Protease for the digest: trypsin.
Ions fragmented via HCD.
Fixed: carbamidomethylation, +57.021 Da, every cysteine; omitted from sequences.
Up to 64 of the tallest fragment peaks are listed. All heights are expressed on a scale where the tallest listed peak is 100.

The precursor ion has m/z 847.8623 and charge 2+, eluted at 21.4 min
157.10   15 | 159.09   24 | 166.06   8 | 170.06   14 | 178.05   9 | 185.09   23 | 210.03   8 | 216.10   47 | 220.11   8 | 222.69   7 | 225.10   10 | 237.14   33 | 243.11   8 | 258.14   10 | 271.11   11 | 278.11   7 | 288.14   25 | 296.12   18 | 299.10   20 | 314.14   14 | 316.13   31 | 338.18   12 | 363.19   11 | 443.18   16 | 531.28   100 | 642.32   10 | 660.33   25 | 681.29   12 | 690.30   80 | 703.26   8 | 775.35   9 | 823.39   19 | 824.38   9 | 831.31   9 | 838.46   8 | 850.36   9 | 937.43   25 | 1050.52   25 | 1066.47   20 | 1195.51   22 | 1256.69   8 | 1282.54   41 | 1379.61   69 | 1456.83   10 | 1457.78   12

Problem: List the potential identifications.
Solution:
1) WEPSEENYEPASEK - secure

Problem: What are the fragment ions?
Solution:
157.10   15 int. PS-28 | 159.09   24 W immonium | 166.06   8 n/a | 170.06   14 n/a | 178.05   9 n/a | 185.09   23 int. PS | 210.03   8 n/a | 216.10   47 n/a | 220.11   8 n/a | 222.69   7 n/a | 225.10   10 n/a | 237.14   33 n/a | 243.11   8 n/a | 258.14   10 y(2)-18 | 271.11   11 n/a | 278.11   7 int. NY | 288.14   25 a(2) | 296.12   18 int. EPS-18 | 299.10   20 n/a | 314.14   14 int. EPS | 316.13   31 b(2) | 338.18   12 n/a | 363.19   11 y(3) | 443.18   16 int. EPSE | 531.28   100 y(5) | 642.32   10 y(6)-18 | 660.33   25 y(6) | 681.29   12 y(12)-18^2 | 690.30   80 y(12)^2 | 703.26   8 n/a | 775.35   9 n/a | 823.39   19 y(7) | 824.38   9 n/a | 831.31   9 n/a | 838.46   8 n/a | 850.36   9 n/a | 937.43   25 y(8) | 1050.52   25 n/a | 1066.47   20 y(9) | 1195.51   22 y(10) | 1256.69   8 n/a | 1282.54   41 y(11) | 1379.61   69 y(12) | 1456.83   10 n/a | 1457.78   12 n/a

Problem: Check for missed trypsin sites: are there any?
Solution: None.

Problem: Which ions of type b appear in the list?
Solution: b2.

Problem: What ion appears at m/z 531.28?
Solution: m/z 531.28 is assigned as y(5), that is, the last 5 residues (PASEK), charge 1+.